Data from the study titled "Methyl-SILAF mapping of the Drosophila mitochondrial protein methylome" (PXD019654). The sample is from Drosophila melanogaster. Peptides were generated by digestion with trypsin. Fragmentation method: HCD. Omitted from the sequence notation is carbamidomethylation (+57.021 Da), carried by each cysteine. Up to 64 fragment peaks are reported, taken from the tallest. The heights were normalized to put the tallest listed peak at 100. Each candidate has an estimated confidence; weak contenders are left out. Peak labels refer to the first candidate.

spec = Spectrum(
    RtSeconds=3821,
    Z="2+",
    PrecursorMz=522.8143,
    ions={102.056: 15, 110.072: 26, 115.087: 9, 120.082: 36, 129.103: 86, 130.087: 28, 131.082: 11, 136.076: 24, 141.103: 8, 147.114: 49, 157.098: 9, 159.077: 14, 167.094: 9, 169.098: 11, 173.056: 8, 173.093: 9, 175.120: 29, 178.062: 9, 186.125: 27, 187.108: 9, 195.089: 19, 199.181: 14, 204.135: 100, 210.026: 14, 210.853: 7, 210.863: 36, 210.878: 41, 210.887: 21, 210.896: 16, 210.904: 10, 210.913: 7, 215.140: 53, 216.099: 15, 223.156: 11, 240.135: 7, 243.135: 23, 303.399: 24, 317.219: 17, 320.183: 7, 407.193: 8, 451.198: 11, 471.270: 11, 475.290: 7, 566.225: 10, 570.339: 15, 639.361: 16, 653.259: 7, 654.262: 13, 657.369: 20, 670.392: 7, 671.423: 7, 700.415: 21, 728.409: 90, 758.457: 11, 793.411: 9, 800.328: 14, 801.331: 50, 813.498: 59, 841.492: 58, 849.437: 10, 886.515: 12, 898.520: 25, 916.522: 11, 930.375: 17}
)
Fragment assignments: 147.114 (y1 +K) | 204.135 (y2 +G) | 317.219 (y3 +I) | 475.290 (y5 +SA) | 471.270 (b5) | 570.339 (b6 +V) | 657.369 (b7 +S) | 728.409 (b8 +A) | 841.492 (b9 +I) | 898.520 (b10 +G) | 129.103 (y1-H2O) | 130.087 (y1-NH3) | 186.125 (y2-H2O) | 187.108 (y2-NH3) | 639.361 (b7-H2O) | 320.183 (b7-H2O(2+)) | 700.415 (a8) | 813.498 (a9)
Call: RSGGIVSAIGK (secure, 99%)
Modified residues: none
Calculated monoisotopic mass: 1043.6087 Da
Matched intensity: 47%
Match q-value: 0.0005
Neutral mass: 1043.614 Da
Residues the ladder does not order: R1-I5